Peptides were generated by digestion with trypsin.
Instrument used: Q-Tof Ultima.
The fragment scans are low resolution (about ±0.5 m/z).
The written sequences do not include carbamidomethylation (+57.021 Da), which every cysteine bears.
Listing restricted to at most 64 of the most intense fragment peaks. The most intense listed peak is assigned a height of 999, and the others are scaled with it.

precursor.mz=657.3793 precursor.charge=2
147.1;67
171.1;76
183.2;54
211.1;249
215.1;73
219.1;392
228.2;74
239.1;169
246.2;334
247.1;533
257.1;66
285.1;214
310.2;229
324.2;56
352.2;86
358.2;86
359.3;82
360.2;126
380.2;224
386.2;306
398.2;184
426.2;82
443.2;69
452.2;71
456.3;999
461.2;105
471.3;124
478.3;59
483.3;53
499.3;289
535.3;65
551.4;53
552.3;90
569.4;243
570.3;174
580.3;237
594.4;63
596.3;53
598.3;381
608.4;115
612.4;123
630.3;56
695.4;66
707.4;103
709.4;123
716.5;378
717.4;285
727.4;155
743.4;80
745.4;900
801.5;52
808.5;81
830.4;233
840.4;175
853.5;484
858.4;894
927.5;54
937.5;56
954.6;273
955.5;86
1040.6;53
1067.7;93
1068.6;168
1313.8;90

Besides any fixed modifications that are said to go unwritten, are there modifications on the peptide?
Nope.

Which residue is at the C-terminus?
Lysine, K.

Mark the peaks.
147.1,y1
246.2,y2
359.3,y3
456.3,y4
569.4,y5
285.1,y5++
716.5,y6
853.5,y7
954.6,y8
1067.7,y9
247.1,b2
360.2,b3
461.2,b4
598.3,b5
745.4,b6
858.4,b7
1068.6,b9
228.2,y2-H2O
551.4,y5-H2O
443.2,b4-H2O
580.3,b5-H2O
727.4,b6-H2O
840.4,b7-H2O
219.1,a2
830.4,a7
927.5,a8
1040.6,a9

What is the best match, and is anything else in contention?
DMLTHFLPLVK
Confidence: firm

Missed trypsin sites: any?
No site was missed.